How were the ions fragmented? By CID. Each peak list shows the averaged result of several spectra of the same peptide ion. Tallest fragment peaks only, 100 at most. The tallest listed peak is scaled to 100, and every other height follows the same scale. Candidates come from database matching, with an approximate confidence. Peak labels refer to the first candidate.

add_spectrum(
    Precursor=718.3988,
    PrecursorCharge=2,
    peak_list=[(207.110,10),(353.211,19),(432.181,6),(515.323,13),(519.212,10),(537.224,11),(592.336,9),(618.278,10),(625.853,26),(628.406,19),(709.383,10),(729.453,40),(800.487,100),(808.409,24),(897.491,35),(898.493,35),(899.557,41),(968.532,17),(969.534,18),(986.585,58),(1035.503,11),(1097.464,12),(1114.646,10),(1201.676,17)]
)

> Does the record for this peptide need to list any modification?
The answer is no.

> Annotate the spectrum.
207.11: a2, 432.18: b4-H2O, 515.32: y4, 519.21: b5-H2O, 537.22: b5, 592.34: y11-H2O++, 618.28: b6-H2O, 628.41: y5, 709.38: prec-H2O++, 729.45: y6, 800.49: y7, 899.56: y8, 986.59: y9, 1035.50: b10, 1114.65: y10, 1201.68: y11

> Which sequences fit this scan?
AYSQSVATLNLLR
Match confidence: confident